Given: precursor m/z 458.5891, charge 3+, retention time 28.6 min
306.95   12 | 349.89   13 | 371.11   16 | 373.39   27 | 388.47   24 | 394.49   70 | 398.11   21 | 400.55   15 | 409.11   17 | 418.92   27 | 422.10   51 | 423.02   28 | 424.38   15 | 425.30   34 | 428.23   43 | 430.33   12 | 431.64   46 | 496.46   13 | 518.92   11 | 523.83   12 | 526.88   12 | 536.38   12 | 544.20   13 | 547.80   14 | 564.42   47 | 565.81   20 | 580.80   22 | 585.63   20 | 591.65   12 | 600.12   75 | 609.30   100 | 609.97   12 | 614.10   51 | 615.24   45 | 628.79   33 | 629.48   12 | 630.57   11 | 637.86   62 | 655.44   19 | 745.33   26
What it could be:
  [Carbamidomethyl]-VGSTKVPM[Oxidation]TPGVK (uncertain, 50%)
  VGSTK[Carbamidomethyl]VPM[Oxidation]TPGVK (outside chance, 20%)
Neutral mass: 1372.745 Da
Annotated peaks (first sequence): {"y7++": 373.39, "b10++": 536.38, "y11++": 580.80, "y12++": 609.30, "b12++": 614.10, "b6+": 629.48, "y7+": 745.33}

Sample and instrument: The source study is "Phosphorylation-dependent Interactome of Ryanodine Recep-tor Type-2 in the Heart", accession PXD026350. The sample derives from Mus musculus. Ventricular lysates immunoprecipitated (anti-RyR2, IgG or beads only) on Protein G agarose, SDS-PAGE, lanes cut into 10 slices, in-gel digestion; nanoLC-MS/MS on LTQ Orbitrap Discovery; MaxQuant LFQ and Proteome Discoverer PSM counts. Sample conditions: material: heart ventricle lysate. Proteolysis was carried out with trypsin. Instrument: LTQ Orbitrap Discovery, CID. Low-resolution MS/MS; allow 0.5 m/z on fragment masses.